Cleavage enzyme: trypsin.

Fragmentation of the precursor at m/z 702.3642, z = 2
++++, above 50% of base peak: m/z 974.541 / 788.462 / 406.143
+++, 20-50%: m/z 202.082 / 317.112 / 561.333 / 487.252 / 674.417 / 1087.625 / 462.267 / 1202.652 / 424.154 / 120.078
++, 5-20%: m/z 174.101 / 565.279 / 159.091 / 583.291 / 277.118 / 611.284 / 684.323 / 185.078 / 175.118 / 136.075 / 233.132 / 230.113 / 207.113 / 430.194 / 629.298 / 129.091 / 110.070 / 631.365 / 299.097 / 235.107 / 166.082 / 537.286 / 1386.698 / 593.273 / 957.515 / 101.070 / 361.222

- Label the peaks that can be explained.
  175.118 y1, 361.222 y3, 462.267 y4, 561.333 y5, 674.417 y6, 788.462 y7, 974.541 y8, 1087.625 y9, 1202.652 y10, 202.082 b2, 317.112 b3, 430.194 b4, 957.515 y8-NH3, 299.097 b3-H2O, 159.091 W immonium

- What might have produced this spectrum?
  NSDLWNLVTSVR, 99%

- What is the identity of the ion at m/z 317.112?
  The ion b3 accounts for m/z 317.112: the first 3 residues (NSD), charge 1+.

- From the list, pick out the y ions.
  y1, y3, y4, y5, y6, y7, y8, y9 and y10.

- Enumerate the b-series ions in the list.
  b2, b3 and b4.

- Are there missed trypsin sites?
  None present.